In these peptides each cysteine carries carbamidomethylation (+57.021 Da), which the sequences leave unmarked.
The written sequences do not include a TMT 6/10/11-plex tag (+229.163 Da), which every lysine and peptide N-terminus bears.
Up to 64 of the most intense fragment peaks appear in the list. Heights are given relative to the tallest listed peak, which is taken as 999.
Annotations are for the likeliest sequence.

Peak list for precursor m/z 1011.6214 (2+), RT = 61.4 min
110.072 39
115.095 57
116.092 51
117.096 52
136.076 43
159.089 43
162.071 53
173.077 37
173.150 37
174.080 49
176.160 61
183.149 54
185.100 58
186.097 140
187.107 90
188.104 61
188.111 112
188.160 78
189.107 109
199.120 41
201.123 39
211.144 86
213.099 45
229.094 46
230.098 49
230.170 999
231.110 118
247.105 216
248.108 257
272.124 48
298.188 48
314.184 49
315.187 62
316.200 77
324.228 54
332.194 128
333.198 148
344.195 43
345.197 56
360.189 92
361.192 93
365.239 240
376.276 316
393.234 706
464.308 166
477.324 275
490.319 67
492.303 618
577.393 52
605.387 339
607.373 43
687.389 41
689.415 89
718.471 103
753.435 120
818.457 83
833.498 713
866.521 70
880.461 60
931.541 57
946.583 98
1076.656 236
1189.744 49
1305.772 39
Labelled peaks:
376.276 y1
477.324 y2
753.435 y4
866.521 y5
1076.656 y7
1189.744 y8
393.234 b1
492.303 b2
605.387 b3
718.471 b4
833.498 b5
946.583 b6
365.239 a1
464.308 a2
577.393 a3
183.149 int. IP-CO
211.144 int. IP
324.228 int. IPL
136.076 imm Y
230.170 cleaved tag
Best match: YVILDIPLLFETK (0.99)
Theoretical neutral mass: 2021.2218 Da; Error: +3.2 ppm; Explained intensity: 62%; Backbone bonds with an ion: 10 of 12; Protein match: Dephospho-CoA kinase domain-containing protein (Dcakd, Q8BHC4); Taxon: Mus musculus; Measured neutral mass: 2021.228 Da

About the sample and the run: Species of origin: Mus musculus. Sample conditions: strain: C57BL/6 background; material: tibialis anterior muscle; health: mixed: healthy and Duchenne muscular dystrophy models; time: 16 weeks of age; multiplexed genotypes: wild type, mdx, mdx52 (3 mice each); fraction: IEF fraction 43. Digestion enzyme: trypsin. Instrument = Q Exactive; fragmentation = HCD.